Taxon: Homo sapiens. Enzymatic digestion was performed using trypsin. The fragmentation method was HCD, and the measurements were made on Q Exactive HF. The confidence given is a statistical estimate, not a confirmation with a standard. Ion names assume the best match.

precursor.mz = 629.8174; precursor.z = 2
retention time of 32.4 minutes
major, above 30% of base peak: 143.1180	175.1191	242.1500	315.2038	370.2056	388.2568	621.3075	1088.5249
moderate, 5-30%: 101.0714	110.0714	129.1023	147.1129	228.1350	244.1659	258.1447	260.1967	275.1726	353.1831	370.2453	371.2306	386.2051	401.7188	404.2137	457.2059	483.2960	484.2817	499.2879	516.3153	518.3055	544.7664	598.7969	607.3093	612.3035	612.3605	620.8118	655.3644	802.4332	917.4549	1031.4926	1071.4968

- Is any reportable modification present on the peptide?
  Affirmative: carbamidomethylation on the N-terminus.

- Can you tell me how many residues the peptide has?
  10 residues in total.

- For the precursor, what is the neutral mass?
  The expression (m/z − 1.00728) × 2 evaluates to 1257.620 Da.

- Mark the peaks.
  175.1191  y1 +R
518.3055  y4 +TNK
655.3644  y5 +H
802.4332  y6 +F
401.7188  y6++
917.4549  y7 +D
1088.5249  y9 +GN
544.7664  y9++
228.1350  b2 +(cam)-LG
457.2059  b4 +ND
1071.4968  y9-NH3
143.1180  a1
620.8118  precursor-H2O++
621.3075  precursor-NH3++
110.0714  Imm-H

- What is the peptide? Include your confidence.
  (cam)-LGNDFHTNKR
Reliability: fairly high, 85%

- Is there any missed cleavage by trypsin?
  The missed-cleavage count is 1, with no cut after K9.